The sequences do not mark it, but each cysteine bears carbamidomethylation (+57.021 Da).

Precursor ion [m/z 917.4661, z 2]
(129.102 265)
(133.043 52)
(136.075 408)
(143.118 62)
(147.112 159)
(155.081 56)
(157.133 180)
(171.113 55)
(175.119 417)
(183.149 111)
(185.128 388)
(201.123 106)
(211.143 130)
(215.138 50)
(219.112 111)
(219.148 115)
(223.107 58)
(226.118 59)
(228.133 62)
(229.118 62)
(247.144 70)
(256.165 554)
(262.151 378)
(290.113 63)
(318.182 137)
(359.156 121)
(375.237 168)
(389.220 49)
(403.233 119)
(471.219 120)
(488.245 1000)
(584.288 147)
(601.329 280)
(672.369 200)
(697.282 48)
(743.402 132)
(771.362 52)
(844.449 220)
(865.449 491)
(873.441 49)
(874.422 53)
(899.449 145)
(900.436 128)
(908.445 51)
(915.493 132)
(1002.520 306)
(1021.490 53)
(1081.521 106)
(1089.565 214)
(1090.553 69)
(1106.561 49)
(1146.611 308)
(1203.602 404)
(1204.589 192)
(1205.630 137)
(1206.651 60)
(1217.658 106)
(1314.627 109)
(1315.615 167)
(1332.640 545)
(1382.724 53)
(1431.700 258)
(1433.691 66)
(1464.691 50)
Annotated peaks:
175.119 y1 +R
262.151 y2 +S
488.245 y4 +PE
601.329 y5 +L
672.369 y6 +A
743.402 y7 +A
844.449 y8 +T
915.493 y9 +A
1002.520 y10 +S
1203.602 y12 +NS
1332.640 y13 +E
1431.700 y14 +V
185.128 b2 +AL
256.165 b3 +A
403.233 b4 +F
471.219 y4-NH3
1314.627 y13-H2O
1315.615 y13-NH3
873.441 y17-NH3++
157.133 a2
375.237 a4
183.149 LP-CO internal
201.123 VE-CO internal
211.143 LP internal
219.112 AF internal
219.148 FV-CO internal
229.118 VE internal
247.144 FV internal
318.182 AFV internal
Peptide candidates:
1) ALAFVENSSATAALPESR (confidence 0.90)
Formula: C79H128N22O28; Share of listed intensity explained: 63%; Protein: Leucine-rich repeat-containing N-terminal plant-type domain-containing protein (PHATRDRAFT_46212, B7G0G8); Position in protein: 549-566; Protein's organism: Phaeodactylum tricornutum; Order not fixed by the main ion series: A1-L2, N7-S8, P15-E16

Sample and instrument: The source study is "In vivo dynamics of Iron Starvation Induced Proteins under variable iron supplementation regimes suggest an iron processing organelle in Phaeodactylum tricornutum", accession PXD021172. Organism(s): Phaeodactylum tricornutum. Sample details: material: cells. The sample was digested using trypsin. The instrument used was Q Exactive Plus.